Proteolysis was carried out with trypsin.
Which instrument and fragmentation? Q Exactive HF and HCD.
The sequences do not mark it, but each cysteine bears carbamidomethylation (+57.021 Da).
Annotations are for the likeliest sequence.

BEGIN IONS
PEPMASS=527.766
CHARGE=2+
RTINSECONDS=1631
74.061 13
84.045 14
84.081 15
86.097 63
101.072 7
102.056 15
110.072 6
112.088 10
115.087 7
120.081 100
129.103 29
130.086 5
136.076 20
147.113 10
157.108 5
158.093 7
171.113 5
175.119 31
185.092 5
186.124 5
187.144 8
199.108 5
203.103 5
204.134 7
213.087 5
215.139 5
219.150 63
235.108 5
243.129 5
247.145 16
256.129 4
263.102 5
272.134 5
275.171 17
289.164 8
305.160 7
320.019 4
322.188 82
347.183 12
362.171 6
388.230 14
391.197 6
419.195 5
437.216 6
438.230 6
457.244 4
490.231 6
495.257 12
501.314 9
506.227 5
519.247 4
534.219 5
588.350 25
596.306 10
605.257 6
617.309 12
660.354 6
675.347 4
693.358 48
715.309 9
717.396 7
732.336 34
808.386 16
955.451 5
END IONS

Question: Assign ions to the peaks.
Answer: {"147.113": "y1", "204.134": "y2", "275.171": "y3", "495.257": "y5", "596.306": "y6", "693.358": "y7", "347.183": "y7(2+)", "808.386": "y8", "955.451": "y9", "247.145": "b2", "362.171": "b3", "129.103": "y1-18", "130.086": "y1-17", "186.124": "y2-18", "675.347": "y7-18", "219.150": "a2", "519.247": "prec-17(2+)", "256.129": "internal PTG", "419.195": "internal PTGY", "490.231": "internal PTGYA", "74.061": "imm. T", "84.081": "imm. K-17", "120.081": "imm. F", "136.076": "imm. Y"}

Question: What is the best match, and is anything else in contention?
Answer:
* VFDPTGYAGK: 0.99